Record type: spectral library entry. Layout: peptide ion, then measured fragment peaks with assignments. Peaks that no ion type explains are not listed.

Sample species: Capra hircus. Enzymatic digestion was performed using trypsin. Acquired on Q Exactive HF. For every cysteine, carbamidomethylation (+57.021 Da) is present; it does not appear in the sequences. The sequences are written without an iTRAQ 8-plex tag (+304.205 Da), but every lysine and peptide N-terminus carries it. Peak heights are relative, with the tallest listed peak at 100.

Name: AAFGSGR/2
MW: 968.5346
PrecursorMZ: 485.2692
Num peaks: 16
112.087 36 imm. R-NH3
158.093 71 y1-NH3
175.119 100 y1
215.115 34 y2-NH3
232.141 16 y2
302.147 20 y3-NH3
359.168 29 y4-NH3
376.190 37 y4
376.248 84 b1
447.283 64 b2
476.264 14 precursor-H2O 2+
506.233 24 y5-NH3
523.263 35 y5
566.361 12 a3
577.269 13 y6-NH3
594.295 52 y6
Est. probability: 90%